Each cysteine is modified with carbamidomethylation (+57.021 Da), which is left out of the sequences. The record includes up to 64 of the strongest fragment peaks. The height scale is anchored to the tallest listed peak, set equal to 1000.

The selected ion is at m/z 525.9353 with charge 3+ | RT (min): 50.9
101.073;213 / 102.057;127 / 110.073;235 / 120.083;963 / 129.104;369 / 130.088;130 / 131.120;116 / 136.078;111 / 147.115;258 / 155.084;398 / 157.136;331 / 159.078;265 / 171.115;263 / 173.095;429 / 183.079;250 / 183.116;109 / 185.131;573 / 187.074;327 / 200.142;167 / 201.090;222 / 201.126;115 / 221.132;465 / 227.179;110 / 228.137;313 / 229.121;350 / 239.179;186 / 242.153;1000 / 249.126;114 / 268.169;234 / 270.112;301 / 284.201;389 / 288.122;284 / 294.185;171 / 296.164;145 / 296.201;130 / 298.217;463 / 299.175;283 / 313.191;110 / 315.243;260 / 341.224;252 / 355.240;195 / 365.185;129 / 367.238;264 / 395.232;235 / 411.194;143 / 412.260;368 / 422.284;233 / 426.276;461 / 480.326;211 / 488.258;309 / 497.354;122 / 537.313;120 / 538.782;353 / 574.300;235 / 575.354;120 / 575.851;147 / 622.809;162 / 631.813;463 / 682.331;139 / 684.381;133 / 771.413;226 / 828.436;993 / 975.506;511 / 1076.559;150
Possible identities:
* EAIDATFGSFDKFK (confidence 99%)
Formula: C73H106N16O23 | Calculated mass: 1574.7617 Da | Mass error: +14.2 ppm | Matched intensity: 43% | Backbone bonds with an ion: 12 of 13 | Measured neutral mass: 1574.784 Da | Order taken from the database: E1-A2
Identified fragments: 147.12 is y1, 294.19 is y2, 422.28 is y3, 537.31 is y4, 684.38 is y5, 771.41 is y6, 828.44 is y7, 975.51 is y8, 488.26 is y8++, 1076.56 is y9, 538.78 is y9++, 574.30 is y10++, 631.81 is y11++, 201.09 is b2, 129.10 is y1-H2O, 130.09 is y1-NH3, 622.81 is y11-H2O++, 183.08 is b2-H2O, 296.16 is b3-H2O, 411.19 is b4-H2O, 102.06 is a1, 173.10 is a2, 270.11 is internal DAT-H2O, 288.12 is internal DAT, 120.08 is immonium F

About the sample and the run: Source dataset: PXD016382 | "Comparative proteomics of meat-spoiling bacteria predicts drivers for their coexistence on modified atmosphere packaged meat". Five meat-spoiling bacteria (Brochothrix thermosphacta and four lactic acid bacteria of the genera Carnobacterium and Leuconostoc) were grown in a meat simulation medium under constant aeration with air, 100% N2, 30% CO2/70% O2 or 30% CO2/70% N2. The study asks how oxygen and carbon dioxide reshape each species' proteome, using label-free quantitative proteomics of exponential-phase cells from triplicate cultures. Recorded for this sample: material: bacterial cells; medium: meat simulation medium; time: exponential growth phase. Enzyme: trypsin. Setup: Q Exactive HF-X, HCD.